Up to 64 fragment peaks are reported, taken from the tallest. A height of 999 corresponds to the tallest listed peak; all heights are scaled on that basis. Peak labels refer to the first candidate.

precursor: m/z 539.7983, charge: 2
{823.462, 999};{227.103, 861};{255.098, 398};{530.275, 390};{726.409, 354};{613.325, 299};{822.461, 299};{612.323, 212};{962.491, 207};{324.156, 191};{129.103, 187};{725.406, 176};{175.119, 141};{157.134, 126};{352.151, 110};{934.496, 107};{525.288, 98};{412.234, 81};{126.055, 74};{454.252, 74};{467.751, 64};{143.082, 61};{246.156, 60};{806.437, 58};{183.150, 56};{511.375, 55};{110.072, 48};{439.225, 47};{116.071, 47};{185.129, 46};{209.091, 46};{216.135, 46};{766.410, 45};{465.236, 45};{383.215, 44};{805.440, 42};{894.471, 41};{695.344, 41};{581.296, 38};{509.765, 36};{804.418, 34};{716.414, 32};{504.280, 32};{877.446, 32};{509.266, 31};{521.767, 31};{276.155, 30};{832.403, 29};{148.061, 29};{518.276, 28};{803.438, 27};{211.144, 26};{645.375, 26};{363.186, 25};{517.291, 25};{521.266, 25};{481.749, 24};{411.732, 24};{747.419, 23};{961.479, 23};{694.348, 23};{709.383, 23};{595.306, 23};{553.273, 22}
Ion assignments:
y1: 148.061
a2: 157.134
b2: 185.129
y2: 276.155
y3: 363.186
y7-NH3 2+: 439.225
y8 2+: 504.280
y5: 581.296
b5: 645.375
b6: 716.414
y6: 766.410
b7: 803.438
y7-NH3: 877.446
y7: 894.471
Leading candidate: ALQK[+57.0215]FASKE (confidence 40%)
Observed mass: 1077.582 Da

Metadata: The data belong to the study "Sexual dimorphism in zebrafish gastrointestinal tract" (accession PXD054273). Sample from Danio rerio. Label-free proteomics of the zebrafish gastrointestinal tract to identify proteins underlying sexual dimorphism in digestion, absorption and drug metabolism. The protease here was trypsin. The measurements used Q Exactive HF as the mass spectrometer and HCD for fragmentation.